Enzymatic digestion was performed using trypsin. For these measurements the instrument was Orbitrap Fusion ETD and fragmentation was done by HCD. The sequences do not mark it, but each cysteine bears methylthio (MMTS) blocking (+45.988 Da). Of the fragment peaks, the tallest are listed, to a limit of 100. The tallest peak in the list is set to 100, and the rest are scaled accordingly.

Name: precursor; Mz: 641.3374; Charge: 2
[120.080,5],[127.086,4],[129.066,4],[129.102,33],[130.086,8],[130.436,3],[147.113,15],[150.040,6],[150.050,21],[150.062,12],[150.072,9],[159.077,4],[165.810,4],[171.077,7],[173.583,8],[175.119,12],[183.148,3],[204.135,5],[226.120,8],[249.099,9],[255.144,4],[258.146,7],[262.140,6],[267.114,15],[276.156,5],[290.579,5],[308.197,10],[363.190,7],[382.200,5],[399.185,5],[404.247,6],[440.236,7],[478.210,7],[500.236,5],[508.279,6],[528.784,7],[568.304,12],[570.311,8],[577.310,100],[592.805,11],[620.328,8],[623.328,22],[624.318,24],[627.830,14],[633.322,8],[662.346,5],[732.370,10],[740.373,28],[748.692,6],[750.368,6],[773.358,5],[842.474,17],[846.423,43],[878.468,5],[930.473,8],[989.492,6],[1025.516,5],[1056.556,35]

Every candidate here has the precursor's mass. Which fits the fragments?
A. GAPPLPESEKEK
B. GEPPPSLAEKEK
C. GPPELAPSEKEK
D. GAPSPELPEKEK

GAPPLPESEKEK, choice A.

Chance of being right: 0.99
Labelled peaks: 129.066 b2 | 129.102 y1-H2O | 130.086 y1-NH3 | 147.113 y1 | 226.120 b3 | 258.146 y2-H2O | 276.156 y2 | 308.197 PPL internal | 404.247 y3 | 528.784 y9++ | 568.304 y10-H2O++ | 577.310 y10++ | 620.328 y5 | 662.346 b7 | 846.423 y7 | 989.492 b10-NH3 | 1056.556 y9